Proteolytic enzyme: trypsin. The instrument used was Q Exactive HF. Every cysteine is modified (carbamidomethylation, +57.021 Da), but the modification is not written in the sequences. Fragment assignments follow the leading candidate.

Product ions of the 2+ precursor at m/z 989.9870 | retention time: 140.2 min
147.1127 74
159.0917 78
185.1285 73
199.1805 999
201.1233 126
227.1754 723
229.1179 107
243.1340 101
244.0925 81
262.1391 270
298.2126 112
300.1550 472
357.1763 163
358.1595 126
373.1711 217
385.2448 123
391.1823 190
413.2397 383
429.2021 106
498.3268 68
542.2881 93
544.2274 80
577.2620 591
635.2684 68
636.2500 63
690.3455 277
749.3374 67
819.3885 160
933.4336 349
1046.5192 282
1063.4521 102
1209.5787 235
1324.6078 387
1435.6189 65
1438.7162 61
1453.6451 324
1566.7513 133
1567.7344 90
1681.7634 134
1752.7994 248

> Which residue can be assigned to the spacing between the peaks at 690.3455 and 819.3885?
The gap comes to 129.0430. The residue that fits is glutamate (E), residue mass 129.0426.

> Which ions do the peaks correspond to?
147.1127 is y1, 262.1391 is y2, 391.1823 is y3, 577.2620 is y4, 690.3455 is y5, 819.3885 is y6, 933.4336 is y7, 1046.5192 is y8, 1209.5787 is y9, 1324.6078 is y10, 1453.6451 is y11, 1681.7634 is y13, 1752.7994 is y14, 227.1754 is b2, 298.2126 is b3, 413.2397 is b4, 373.1711 is y3-18, 199.1805 is a2, 385.2448 is a4, 185.1285 is int(LA), 201.1233 is int(DL-28), 229.1179 is int(DL), 243.1340 is int(LE), 244.0925 is int(NE), 300.1550 is int(LAD), 357.1763 is int(LNE), 358.1595 is int(DLE), 159.0917 is imm(W)

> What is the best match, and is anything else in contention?
ILADLEDYLNELWEDK
Estimated probability: 99%
Next best: none in contention

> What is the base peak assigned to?
m/z 199.1805 corresponds to a2, i.e. the first 2 residues (IL), charge 1+, minus CO.

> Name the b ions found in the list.
b2, b3 and b4.

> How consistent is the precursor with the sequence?
The theoretical value, m/z 989.9858, yields a relative error of +1.2 ppm.

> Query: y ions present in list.
y1, y2, y3, y4, y5, y6, y7, y8, y9, y10, y11, y13 and y14.